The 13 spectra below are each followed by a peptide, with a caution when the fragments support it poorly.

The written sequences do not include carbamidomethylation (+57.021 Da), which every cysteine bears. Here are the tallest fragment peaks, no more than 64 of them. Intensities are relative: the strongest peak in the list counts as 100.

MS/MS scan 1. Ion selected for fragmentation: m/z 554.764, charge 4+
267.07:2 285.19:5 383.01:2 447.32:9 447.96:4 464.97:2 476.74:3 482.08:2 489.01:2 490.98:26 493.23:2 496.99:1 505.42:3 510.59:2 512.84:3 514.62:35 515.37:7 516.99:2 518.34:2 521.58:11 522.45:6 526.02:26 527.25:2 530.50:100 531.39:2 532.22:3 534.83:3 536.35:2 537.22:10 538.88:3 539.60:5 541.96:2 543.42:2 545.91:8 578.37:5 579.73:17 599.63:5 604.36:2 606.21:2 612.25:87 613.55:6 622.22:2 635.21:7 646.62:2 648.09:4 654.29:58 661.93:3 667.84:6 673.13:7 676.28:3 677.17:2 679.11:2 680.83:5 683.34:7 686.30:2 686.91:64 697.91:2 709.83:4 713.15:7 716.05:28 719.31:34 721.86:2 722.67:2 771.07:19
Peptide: ASGS(ph)PPVPVM(ox)HS(ph)PPRPVTVK, likely; AS(ph)GSPPVPVM(ox)HS(ph)PPRPVTVK, long shot
What each peak is under the best match:
267.07 2 unknown
285.19 5 b4-H3PO4+
383.01 2 unknown
447.32 9 y8++
447.96 4 unknown
464.97 2 unknown
476.74 3 unknown
482.08 2 unknown
489.01 2 unknown
490.98 26 unknown
493.23 2 unknown
496.99 1 unknown
505.42 3 unknown
510.59 2 unknown
512.84 3 unknown
514.62 35 y13+++
515.37 7 unknown
516.99 2 unknown
518.34 2 unknown
521.58 11 unknown
522.45 6 unknown
526.02 26 b15-H3PO4+++
527.25 2 unknown
530.50 100 p-H3PO4++++
531.39 2 unknown
532.22 3 unknown
534.83 3 unknown
536.35 2 unknown
537.22 10 unknown
538.88 3 unknown
539.60 5 unknown
541.96 2 unknown
543.42 2 y5+
545.91 8 unknown
578.37 5 b7-H3PO4+
579.73 17 y15+++ or y16-H3PO4+++
599.63 5 unknown
604.36 2 unknown
606.21 2 unknown
612.25 87 y16+++
613.55 6 b12-H3PO4++
622.22 2 unknown
635.21 7 unknown
646.62 2 unknown
648.09 4 unknown
654.29 58 y18-H3PO4+++
661.93 3 unknown
667.84 6 unknown
673.13 7 unknown
676.28 3 b7+
677.17 2 b7+ isotope
679.11 2 unknown
680.83 5 unknown
683.34 7 unknown
686.30 2 unknown
686.91 64 y18+++
697.91 2 unknown
709.83 4 unknown
713.15 7 unknown
716.05 28 y19+++
719.31 34 unknown
721.86 2 unknown
722.67 2 unknown
771.07 19 y13++

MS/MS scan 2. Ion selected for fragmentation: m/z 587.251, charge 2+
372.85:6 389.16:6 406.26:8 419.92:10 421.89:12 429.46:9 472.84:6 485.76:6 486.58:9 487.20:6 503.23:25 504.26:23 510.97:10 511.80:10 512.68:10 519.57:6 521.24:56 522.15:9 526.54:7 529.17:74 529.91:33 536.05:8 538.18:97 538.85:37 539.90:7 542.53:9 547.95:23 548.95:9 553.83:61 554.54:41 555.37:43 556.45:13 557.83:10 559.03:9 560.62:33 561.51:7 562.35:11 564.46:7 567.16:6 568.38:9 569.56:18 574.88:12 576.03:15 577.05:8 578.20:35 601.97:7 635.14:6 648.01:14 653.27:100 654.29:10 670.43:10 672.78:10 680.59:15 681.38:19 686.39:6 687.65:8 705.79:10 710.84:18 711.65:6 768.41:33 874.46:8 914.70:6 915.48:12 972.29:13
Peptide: SNGFDPS(ph)TRL, likely; SNGFDPST(ph)RL, long shot
What each peak is under the best match:
372.85 6 unknown
389.16 6 unknown
406.26 8 b4+
419.92 10 unknown
421.89 12 unknown
429.46 9 unknown
472.84 6 b9-H3PO4++
485.76 6 unknown
486.58 9 unknown
487.20 6 unknown
503.23 25 b5-H2O+
504.26 23 unknown
510.97 10 unknown
511.80 10 unknown
512.68 10 unknown
519.57 6 unknown
521.24 56 b5+
522.15 9 b5+ isotope
526.54 7 unknown
529.17 74 unknown
529.91 33 unknown
536.05 8 unknown
538.18 97 p-H3PO4++
538.85 37 unknown
539.90 7 unknown
542.53 9 unknown
547.95 23 unknown
548.95 9 unknown
553.83 61 unknown
554.54 41 unknown
555.37 43 y5-H3PO4+
556.45 13 unknown
557.83 10 unknown
559.03 9 unknown
560.62 33 unknown
561.51 7 unknown
562.35 11 unknown
564.46 7 unknown
567.16 6 unknown
568.38 9 unknown
569.56 18 unknown
574.88 12 unknown
576.03 15 unknown
577.05 8 unknown
578.20 35 p-H2O++
601.97 7 unknown
635.14 6 unknown
648.01 14 unknown
653.27 100 y5+
654.29 10 y5+ isotope
670.43 10 y6-H3PO4+
672.78 10 unknown
680.59 15 unknown
681.38 19 unknown
686.39 6 unknown
687.65 8 unknown
705.79 10 unknown
710.84 18 unknown
711.65 6 unknown
768.41 33 y6+
874.46 8 y8-H3PO4+
914.70 6 unknown
915.48 12 y7+
972.29 13 y8+

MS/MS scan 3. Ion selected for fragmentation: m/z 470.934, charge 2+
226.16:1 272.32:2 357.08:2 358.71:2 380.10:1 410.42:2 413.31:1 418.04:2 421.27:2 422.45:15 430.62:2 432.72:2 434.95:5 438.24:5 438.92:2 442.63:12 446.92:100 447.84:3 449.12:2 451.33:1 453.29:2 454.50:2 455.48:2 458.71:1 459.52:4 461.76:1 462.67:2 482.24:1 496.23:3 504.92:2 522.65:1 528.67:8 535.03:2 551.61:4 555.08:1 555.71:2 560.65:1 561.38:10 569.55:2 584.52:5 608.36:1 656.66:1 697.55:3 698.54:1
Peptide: no confident match

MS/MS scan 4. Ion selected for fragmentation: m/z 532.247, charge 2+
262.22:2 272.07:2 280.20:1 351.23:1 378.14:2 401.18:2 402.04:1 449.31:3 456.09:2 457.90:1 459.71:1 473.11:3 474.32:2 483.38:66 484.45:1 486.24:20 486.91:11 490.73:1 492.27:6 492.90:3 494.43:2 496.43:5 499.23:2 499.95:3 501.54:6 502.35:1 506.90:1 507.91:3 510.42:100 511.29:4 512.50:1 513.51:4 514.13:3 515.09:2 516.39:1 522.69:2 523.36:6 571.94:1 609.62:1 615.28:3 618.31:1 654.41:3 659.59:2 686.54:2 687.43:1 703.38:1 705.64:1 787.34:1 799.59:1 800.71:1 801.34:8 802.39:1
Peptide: no confident match

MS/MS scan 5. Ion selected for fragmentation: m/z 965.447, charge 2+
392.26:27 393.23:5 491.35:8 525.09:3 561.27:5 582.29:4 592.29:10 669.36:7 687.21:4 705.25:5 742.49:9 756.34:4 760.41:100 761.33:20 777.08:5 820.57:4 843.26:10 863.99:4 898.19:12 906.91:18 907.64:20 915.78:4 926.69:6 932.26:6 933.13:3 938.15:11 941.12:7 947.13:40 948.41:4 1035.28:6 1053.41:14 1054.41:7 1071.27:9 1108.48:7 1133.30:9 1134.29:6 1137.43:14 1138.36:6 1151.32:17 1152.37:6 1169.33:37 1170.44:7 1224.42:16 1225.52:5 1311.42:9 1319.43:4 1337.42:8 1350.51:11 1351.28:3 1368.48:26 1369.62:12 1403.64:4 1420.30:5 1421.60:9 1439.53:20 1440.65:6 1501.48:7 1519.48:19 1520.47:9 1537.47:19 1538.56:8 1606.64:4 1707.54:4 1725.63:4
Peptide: DSSSIAGSSS(ph)PIPATVSTGK at M+1, very likely
What each peak is:
392.26 27 y4+
393.23 5 y4+ isotope
491.35 8 y5+
525.09 3 unknown
561.27 5 b6+
582.29 4 unknown
592.29 10 y6+
669.36 7 unknown
687.21 4 b8-H2O+
705.25 5 b8+
742.49 9 unknown
756.34 4 unknown
760.41 100 y8+
761.33 20 y8+ isotope
777.08 5 unknown
820.57 4 unknown
843.26 10 unknown
863.99 4 y18++
898.19 12 unknown
906.91 18 unknown
907.64 20 y19++
915.78 4 unknown
926.69 6 unknown
932.26 6 unknown
933.13 3 unknown
938.15 11 unknown
941.12 7 b10-H2O+
947.13 40 unknown
948.41 4 unknown
1035.28 6 unknown
1053.41 14 unknown
1054.41 7 unknown
1071.27 9 b12-H3PO4+
1108.48 7 unknown
1133.30 9 unknown
1134.29 6 unknown
1137.43 14 y11+
1138.36 6 y11+ isotope
1151.32 17 b12-H2O+
1152.37 6 b12-H2O+ isotope
1169.33 37 b12+
1170.44 7 b12+ isotope
1224.42 16 y12+
1225.52 5 y12+ isotope
1311.42 9 y13+
1319.43 4 b14-H2O+
1337.42 8 b14+
1350.51 11 y14-H2O+
1351.28 3 unknown
1368.48 26 y14+
1369.62 12 y14+ isotope
1403.64 4 unknown
1420.30 5 unknown
1421.60 9 y15-H2O+
1439.53 20 y15+ or b16-H3PO4+
1440.65 6 unknown
1501.48 7 unknown
1519.48 19 b16-H2O+
1520.47 9 b16-H2O+ isotope
1537.47 19 b16+
1538.56 8 b16+ isotope
1606.64 4 b17-H2O+
1707.54 4 b18-H2O+
1725.63 4 b18+

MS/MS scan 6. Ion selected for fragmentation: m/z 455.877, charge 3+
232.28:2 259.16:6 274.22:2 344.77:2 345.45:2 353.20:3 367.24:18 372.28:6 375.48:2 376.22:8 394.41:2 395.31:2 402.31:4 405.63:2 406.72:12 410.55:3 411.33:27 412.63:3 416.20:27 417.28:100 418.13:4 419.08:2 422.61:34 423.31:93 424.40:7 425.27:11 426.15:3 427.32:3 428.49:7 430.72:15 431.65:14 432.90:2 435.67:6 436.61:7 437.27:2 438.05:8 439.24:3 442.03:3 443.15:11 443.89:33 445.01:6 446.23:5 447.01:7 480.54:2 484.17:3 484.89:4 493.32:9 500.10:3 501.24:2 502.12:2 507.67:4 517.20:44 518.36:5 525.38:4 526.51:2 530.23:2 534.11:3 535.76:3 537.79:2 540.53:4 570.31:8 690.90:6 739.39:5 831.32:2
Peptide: unknown

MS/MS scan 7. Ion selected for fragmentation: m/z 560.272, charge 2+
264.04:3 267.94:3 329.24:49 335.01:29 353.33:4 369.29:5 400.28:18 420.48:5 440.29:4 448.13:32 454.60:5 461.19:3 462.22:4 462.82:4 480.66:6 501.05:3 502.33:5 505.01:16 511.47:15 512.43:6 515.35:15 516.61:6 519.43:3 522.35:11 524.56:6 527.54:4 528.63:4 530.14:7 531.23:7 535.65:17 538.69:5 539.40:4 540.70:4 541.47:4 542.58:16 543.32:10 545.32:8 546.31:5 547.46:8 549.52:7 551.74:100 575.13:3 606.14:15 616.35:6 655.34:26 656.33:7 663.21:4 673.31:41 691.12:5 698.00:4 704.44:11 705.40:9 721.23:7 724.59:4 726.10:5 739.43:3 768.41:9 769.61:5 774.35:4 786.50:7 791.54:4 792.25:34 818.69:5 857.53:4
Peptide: no confident match

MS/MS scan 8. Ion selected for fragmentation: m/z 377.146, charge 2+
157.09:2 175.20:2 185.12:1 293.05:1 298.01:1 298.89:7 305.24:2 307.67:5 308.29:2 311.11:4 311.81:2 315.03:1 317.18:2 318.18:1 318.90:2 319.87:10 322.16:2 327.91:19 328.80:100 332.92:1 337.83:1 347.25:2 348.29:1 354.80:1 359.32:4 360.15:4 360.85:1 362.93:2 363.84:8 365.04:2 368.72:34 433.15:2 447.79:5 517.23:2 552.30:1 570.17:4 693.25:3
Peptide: unidentified

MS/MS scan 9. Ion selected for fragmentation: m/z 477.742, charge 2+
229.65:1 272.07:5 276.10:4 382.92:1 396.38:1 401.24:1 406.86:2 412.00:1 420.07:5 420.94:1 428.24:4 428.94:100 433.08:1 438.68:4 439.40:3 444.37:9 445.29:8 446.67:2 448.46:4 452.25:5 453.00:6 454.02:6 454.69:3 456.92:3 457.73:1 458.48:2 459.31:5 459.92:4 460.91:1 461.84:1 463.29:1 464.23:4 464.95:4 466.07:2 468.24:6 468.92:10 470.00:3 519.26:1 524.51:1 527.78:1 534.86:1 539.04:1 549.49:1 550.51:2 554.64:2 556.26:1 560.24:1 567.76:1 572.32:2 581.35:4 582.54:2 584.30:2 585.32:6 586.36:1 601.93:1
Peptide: no reliable match

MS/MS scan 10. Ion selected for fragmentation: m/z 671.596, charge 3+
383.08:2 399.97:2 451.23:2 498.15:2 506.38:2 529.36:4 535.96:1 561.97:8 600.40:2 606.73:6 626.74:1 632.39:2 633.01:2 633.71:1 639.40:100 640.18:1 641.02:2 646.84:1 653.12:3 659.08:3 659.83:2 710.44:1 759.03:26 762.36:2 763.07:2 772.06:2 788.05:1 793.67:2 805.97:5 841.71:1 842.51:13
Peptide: no peptide assigned

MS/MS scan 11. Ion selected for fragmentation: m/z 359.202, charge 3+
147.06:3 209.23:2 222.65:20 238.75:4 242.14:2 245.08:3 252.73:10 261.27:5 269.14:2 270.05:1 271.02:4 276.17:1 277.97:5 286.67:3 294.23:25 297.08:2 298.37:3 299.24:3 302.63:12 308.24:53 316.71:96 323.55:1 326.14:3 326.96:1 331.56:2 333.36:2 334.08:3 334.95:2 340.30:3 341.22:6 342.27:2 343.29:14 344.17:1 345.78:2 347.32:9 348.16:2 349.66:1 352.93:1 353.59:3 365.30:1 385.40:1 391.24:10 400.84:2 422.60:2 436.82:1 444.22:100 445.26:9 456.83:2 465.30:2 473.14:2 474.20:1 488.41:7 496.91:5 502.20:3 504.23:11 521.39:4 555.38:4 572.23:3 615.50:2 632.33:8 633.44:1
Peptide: unknown

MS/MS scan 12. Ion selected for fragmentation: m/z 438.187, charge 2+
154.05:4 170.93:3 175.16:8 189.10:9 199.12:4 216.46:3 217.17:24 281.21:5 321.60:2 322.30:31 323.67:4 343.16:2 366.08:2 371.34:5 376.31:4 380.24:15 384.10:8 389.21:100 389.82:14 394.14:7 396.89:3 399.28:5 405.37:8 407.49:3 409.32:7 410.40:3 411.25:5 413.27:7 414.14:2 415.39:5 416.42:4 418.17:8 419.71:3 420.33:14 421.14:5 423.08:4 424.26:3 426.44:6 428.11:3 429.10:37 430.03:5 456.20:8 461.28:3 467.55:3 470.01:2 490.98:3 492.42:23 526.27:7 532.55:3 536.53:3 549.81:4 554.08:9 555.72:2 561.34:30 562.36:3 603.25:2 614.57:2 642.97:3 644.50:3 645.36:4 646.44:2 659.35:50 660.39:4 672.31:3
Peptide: SES(ph)GIFR, likely
What each peak is:
154.05 4 unknown
170.93 3 unknown
175.16 8 y1+
189.10 9 a2+
199.12 4 b2-H2O+
216.46 3 unknown
217.17 24 b2+
281.21 5 unknown
321.60 2 unknown
322.30 31 y2+
323.67 4 unknown
343.16 2 b4-H3PO4+
366.08 2 b3-H2O+
371.34 5 unknown
376.31 4 unknown
380.24 15 unknown
384.10 8 b3+
389.21 100 p-H3PO4++
389.82 14 unknown
394.14 7 unknown
396.89 3 unknown
399.28 5 unknown
405.37 8 unknown
407.49 3 unknown
409.32 7 unknown
410.40 3 unknown
411.25 5 unknown
413.27 7 unknown
414.14 2 unknown
415.39 5 unknown
416.42 4 unknown
418.17 8 unknown
419.71 3 unknown
420.33 14 unknown
421.14 5 unknown
423.08 4 unknown
424.26 3 unknown
426.44 6 unknown
428.11 3 unknown
429.10 37 p-H2O++
430.03 5 unknown
456.20 8 b5-H3PO4+
461.28 3 unknown
467.55 3 unknown
470.01 2 unknown
490.98 3 unknown
492.42 23 y4+
526.27 7 unknown
532.55 3 unknown
536.53 3 unknown
549.81 4 unknown
554.08 9 unknown
555.72 2 unknown
561.34 30 y5-H3PO4+
562.36 3 y5-H3PO4+ isotope
603.25 2 b6-H3PO4+
614.57 2 unknown
642.97 3 unknown
644.50 3 unknown
645.36 4 unknown
646.44 2 unknown
659.35 50 y5+
660.39 4 y5+ isotope
672.31 3 unknown

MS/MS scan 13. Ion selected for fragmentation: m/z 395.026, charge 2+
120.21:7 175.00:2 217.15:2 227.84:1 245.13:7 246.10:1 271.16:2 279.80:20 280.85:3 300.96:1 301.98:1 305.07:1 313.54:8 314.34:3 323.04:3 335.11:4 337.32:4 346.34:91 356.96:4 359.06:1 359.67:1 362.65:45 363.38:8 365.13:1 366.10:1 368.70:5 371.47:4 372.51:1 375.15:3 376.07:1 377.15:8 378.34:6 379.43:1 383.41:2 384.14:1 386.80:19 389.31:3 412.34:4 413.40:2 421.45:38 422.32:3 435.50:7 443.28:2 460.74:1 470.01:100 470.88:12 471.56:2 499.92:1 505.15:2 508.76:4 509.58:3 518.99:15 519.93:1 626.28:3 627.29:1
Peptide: not identified

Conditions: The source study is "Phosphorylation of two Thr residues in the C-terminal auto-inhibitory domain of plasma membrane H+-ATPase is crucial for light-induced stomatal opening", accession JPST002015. Sampled organism(s): Arabidopsis thaliana. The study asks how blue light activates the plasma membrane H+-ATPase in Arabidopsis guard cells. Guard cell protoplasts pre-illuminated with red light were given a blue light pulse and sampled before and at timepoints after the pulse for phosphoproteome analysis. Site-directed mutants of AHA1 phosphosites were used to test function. Guard cell protoplasts stopped with TCA; urea lysis, reduction/alkylation, Lys-C/trypsin digestion, phosphopeptide enrichment by HAMMOC (lactic acid-modified titania); nanoLC-MS/MS on C18, LTQ-Orbitrap, DDA top-10. The digesting enzyme was trypsin. MS/MS acquired on LTQ Orbitrap. Fragment m/z values are accurate only to about 0.5.